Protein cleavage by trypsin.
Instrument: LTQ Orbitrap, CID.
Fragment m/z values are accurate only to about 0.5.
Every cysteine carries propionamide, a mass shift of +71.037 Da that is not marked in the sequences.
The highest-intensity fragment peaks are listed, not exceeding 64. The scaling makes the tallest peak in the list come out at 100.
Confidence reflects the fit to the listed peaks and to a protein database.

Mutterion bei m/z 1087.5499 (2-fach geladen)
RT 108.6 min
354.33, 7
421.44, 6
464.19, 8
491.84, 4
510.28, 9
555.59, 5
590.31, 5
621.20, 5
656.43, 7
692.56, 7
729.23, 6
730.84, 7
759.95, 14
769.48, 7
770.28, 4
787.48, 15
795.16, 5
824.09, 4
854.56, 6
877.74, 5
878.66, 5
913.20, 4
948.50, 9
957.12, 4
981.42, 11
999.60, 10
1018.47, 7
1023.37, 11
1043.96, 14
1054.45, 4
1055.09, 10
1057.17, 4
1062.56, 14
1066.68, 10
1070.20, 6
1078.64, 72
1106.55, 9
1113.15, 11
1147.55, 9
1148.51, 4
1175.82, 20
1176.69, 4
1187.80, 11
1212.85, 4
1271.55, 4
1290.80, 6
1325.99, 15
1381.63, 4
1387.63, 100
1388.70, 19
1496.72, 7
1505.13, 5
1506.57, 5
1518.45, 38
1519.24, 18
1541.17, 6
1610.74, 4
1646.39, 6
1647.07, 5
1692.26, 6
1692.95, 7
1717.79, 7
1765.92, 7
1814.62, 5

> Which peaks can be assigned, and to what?
y4 (464.19) | b5-H2O (510.28) | b6 (656.43) | y6 (692.56) | y14^2+ (759.95) | b7-H2O (769.48) | b7-H2O iso1 (770.28) | b7 (787.48) | y15^2+ (824.09) | y9 (948.50) | b9-H2O (981.42) | b9 (999.60) | y19^2+ (1023.37) | y10 (1062.56) | parent-H2O^2+ (1078.64) | y11 (1175.82) | y11 iso1 (1176.69) | y12 (1290.80) | y13 (1387.63) | y13 iso1 (1388.70) | y14 (1518.45) | b16-H2O (1692.95)

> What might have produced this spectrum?
EIATLKMPDLNAANVESAMR (0.99)

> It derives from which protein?
Large ribosomal subunit protein uL11 (rplK, A0A4P9CCG9), residues 107 to 126.

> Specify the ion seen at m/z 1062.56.
m/z 1062.56 is due to y10, that is, the last 10 residues (NAANVESAMR), charge 1+.